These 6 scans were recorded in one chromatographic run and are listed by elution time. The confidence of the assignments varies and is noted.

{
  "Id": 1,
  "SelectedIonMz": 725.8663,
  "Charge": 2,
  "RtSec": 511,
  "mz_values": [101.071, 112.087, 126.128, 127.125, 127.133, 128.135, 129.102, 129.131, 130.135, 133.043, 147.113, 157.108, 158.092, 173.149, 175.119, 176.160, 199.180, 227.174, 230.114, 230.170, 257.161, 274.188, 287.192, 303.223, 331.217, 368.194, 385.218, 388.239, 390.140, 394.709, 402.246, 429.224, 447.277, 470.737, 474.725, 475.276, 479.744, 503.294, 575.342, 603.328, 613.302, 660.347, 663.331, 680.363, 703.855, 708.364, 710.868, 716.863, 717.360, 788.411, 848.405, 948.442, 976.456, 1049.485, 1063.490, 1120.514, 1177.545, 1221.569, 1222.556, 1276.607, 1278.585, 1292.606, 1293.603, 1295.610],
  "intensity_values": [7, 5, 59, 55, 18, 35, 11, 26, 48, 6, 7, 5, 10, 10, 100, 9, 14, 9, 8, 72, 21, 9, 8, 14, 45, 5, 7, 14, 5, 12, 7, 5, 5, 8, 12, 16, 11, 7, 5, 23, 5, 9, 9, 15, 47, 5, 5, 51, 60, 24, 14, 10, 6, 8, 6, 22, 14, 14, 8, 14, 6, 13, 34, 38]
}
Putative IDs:
1. HSSEPRPGAGSGRR - fairly high, 90%
Modifications: none; From protein: PH and SEC7 domain-containing protein 1 (PSD, A5PKW4); Species: Homo sapiens; Measured neutral mass: 1449.718 Da
Peak labels:
112.087  R-NH3 immonium
157.108  y1-H2O
158.092  y1-NH3
175.119  y1
331.217  y2
388.239  y3
475.276  y4
603.328  y6
660.347  y7
716.863  precursor-H2O++
717.360  precursor-NH3++
848.405  b8
976.456  b10
1063.490  b11
1120.514  b12
1276.607  b13

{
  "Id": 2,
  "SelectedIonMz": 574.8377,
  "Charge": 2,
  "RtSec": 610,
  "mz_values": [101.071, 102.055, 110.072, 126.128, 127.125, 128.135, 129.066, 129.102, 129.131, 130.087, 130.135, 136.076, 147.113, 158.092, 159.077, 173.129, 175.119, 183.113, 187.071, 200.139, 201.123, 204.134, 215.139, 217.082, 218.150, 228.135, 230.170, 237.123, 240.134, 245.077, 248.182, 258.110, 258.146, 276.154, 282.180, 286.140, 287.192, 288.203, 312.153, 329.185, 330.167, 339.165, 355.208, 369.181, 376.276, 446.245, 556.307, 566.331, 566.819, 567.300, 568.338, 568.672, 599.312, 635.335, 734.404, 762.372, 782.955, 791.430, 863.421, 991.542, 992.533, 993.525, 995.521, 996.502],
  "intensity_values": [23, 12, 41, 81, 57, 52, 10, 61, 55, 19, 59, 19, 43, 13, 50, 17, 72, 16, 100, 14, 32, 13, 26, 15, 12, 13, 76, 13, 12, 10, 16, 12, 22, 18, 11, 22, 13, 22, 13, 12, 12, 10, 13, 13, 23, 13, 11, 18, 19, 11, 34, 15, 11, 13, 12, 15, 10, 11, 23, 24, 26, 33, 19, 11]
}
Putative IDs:
1. KTELEIFIR - low, 55%
Measured neutral mass: 1147.661 Da
Peak labels:
102.055  E immonium
158.092  y1-NH3
175.119  y1
288.203  y2
566.331  precursor-NH3++

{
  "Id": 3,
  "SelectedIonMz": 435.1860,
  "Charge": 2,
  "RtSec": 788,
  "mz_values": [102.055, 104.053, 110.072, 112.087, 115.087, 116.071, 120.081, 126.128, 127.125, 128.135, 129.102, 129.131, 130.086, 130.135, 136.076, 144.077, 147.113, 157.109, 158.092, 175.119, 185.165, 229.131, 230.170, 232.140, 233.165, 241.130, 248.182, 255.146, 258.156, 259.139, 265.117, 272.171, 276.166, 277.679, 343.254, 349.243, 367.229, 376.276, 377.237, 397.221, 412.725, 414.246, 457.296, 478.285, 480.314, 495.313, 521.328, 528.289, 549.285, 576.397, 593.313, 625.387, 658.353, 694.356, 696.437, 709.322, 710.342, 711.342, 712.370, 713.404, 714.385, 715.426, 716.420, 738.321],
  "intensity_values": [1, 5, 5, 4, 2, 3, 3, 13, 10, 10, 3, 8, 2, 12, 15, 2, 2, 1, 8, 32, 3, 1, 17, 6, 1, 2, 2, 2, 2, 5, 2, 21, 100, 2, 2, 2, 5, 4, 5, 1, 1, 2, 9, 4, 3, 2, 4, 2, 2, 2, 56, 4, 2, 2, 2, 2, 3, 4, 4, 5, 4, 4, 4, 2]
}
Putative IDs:
1. MGYMDPR - very low, 30%
Measured neutral mass: 868.357 Da
Peak labels:
104.053  M immonium
112.087  R-NH3 immonium
136.076  Y immonium
157.109  y1-H2O
158.092  y1-NH3
175.119  y1
255.146  y2-NH3
272.171  y2
738.321  y6

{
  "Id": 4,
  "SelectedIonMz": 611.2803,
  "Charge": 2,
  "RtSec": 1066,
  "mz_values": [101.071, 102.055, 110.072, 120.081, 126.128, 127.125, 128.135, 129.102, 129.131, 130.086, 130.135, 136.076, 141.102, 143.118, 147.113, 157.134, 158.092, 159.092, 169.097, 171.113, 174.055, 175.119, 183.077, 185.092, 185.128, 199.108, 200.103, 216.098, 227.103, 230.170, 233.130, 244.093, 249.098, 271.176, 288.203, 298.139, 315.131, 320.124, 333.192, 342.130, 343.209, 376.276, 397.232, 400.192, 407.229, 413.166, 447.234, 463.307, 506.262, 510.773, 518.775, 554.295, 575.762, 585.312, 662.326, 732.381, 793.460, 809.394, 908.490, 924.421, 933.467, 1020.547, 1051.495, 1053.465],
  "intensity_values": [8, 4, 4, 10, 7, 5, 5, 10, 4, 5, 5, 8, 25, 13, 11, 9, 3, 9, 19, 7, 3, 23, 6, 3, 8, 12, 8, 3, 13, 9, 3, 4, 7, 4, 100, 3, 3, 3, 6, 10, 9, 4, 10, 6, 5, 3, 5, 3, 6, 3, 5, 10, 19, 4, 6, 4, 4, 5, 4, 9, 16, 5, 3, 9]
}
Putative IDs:
1. APEDFSQNWK - high, 99%
Modifications: none; From protein: RNA exonuclease 4 (REXO4, Q9GZR2); Species: Homo sapiens; Measured neutral mass: 1220.546 Da
Peak labels:
101.071  Q immonium
102.055  E immonium
120.081  F immonium
129.102  y1-H2O
130.086  y1-NH3
141.102  a2
147.113  y1
159.092  W immonium
169.097  b2
298.139  b3
333.192  y2
342.130  internal PED
413.166  b4
447.234  y3
575.762  y9++
662.326  y5
809.394  y6
924.421  y7
1053.465  y8

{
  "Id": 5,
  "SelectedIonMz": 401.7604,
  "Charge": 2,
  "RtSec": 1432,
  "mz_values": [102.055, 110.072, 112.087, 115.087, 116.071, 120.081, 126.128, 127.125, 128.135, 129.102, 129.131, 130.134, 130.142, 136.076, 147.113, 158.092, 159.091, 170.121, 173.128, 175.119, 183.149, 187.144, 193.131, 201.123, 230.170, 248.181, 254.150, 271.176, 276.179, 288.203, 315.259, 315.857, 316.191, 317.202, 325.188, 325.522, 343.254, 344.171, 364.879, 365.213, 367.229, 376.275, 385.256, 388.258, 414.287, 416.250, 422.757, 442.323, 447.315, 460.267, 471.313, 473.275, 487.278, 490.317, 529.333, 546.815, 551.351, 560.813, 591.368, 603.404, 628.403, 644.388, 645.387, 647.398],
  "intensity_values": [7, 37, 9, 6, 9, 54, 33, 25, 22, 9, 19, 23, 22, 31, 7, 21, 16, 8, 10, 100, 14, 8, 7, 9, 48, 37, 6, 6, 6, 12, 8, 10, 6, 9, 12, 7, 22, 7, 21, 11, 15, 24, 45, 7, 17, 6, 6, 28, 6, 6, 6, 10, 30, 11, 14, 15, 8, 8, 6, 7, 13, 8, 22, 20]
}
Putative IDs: none found
Measured neutral mass: 801.506 Da

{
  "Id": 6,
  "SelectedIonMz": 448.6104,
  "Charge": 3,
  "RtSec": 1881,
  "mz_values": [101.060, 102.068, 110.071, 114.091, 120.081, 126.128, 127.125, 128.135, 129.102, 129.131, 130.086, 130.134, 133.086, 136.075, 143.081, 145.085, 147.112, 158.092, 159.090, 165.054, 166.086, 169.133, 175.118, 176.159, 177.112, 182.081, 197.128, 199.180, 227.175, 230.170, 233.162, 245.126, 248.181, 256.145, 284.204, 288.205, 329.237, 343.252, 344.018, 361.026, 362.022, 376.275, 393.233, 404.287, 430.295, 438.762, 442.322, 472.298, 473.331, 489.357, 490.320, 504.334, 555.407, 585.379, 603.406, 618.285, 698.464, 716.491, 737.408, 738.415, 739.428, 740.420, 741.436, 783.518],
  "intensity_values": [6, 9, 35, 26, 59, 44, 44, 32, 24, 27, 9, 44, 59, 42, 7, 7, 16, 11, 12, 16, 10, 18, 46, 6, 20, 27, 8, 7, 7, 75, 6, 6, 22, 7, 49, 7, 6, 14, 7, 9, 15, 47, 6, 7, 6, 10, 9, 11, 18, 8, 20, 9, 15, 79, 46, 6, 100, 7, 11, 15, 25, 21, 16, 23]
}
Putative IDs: not identified
Measured neutral mass: 1342.809 Da

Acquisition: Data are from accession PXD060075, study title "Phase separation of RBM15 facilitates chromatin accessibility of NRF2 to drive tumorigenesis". Biological source: Homo sapiens. Cell lysates immunoprecipitated with indicated antibodies, separated by SDS-PAGE, Coomassie stained, in-gel digested, analysed by nano-HPLC MS/MS on a Q Exactive. Experimental condition: extract: immunoprecipitate, in-gel digest. The proteins had been digested by trypsin. Acquisition: HCD on Q Exactive.